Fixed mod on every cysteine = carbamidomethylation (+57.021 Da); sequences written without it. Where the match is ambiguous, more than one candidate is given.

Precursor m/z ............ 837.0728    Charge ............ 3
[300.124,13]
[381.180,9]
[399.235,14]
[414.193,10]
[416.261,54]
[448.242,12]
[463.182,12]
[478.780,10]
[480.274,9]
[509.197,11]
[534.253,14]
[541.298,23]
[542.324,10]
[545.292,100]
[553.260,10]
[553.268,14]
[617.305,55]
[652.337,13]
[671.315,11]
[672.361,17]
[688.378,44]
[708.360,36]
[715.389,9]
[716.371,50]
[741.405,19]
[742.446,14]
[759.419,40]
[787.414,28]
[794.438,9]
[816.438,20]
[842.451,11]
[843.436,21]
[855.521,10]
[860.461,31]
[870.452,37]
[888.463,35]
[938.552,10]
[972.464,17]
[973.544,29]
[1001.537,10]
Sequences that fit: {"RLEW[Dioxidation]VASISGGVSYTYYPDSVK": "possible"}
Observed mass: 2508.197 Da
Peak assignments: y(5) = 545.292; b(4) = 617.305; b(5) = 716.371; a(5) = 688.378; a(6) = 759.419; y(6) = 708.360; b(6) = 787.414; y(8) = 972.464; b(3) = 399.235; int. YPDS = 463.182; y(4) = 448.242

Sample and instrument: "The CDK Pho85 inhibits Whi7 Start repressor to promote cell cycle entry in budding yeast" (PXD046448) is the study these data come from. Material from Saccharomyces cerevisiae was analysed. Sample conditions: genotype: wild type. Protease: trypsin.